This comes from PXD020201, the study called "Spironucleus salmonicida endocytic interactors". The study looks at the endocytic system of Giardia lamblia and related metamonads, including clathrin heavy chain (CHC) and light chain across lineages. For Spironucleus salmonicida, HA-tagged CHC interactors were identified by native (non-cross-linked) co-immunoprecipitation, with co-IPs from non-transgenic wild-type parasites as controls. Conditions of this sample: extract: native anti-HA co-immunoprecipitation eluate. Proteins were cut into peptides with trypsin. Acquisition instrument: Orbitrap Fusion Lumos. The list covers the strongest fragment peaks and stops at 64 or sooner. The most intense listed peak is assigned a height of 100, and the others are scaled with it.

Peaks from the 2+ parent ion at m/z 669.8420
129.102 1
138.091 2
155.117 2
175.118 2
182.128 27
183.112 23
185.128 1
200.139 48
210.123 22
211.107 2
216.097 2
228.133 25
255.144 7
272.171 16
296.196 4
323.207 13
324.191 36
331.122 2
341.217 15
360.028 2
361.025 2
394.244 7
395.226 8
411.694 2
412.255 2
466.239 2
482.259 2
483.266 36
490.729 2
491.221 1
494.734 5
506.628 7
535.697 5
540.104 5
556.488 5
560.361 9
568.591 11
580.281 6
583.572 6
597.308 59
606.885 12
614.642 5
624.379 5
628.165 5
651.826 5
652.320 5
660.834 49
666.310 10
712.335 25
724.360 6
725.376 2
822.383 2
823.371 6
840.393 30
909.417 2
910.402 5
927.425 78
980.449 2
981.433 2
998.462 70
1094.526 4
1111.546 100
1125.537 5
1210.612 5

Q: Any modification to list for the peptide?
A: No, none.

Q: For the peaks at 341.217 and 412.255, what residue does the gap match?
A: The step is 71.038; alanine (A) has residue mass 71.037 and matches it.

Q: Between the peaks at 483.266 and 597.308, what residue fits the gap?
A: Here the gap is 114.042, a match for asparagine (N) with its residue mass of 114.043.

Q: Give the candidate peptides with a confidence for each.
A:
1. QVLASQDNPNPR (high)

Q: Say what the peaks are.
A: 175.118 (y1), 185.128 (int(LA)), 200.139 (a2), 210.123 (b2-H2O), 211.107 (b2-NH3), 216.097 (int(SQ)), 228.133 (b2), 255.144 (y2-NH3), 272.171 (y2), 323.207 (b3-H2O), 324.191 (b3-NH3), 331.122 (int(SQD)), 341.217 (b3), 394.244 (b4-H2O), 395.226 (b4-NH3), 411.694 (y7-H2O++), 412.255 (b4), 466.239 (y4-NH3), 482.259 (b5-NH3), 483.266 (y4), 490.729 (y9-H2O++), 491.221 (y9-NH3++), 580.281 (y5-NH3), 597.308 (y5), 660.834 (parent-H2O++), 712.335 (y6), 724.360 (b7-H2O), 822.383 (y7-H2O), 823.371 (y7-NH3), 840.393 (y7), 909.417 (y8-H2O), 910.402 (y8-NH3), 927.425 (y8), 980.449 (y9-H2O), 981.433 (y9-NH3), 998.462 (y9), 1094.526 (y10-NH3), 1111.546 (y10), 1210.612 (y11)

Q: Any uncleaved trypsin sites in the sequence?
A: No.

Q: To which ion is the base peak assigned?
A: At m/z 1111.546 the ion is y10, which denotes the last 10 residues (LASQDNPNPR), charge 1+.

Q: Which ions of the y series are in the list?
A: y1, y2, y4, y5, y6, y7, y8, y9, y10 and y11.

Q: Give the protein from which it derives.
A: Importin beta-3 subunit (SS50377_15117, V6LKJ9), residues 402 to 413.